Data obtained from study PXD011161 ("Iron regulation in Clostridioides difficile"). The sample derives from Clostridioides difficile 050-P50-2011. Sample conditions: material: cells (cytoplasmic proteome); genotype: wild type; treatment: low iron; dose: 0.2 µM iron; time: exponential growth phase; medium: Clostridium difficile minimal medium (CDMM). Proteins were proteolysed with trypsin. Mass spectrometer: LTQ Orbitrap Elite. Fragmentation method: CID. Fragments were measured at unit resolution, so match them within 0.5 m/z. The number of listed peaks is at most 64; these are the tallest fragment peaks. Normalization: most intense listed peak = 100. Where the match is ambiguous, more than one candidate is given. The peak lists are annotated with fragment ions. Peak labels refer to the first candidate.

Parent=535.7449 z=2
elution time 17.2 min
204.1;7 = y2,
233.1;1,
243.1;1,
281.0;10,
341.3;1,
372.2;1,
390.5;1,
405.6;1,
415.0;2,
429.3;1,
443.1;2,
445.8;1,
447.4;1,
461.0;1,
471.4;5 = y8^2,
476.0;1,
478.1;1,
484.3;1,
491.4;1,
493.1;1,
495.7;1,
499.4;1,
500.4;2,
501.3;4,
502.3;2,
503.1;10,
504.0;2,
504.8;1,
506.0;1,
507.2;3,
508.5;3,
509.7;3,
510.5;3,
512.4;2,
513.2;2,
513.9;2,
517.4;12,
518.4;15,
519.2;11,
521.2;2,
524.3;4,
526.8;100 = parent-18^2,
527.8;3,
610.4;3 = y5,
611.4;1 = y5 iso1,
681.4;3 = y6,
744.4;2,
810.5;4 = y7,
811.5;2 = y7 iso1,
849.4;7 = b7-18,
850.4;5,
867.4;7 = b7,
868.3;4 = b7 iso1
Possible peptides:
#1 EMEAYKDGK	99%
Molecular formula: C45H71N11O17S | Calculated mass: 1069.4750 Da | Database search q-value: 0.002 | Measured neutral mass: 1069.475 Da | Order taken from the database: Y5-D7, G8-K9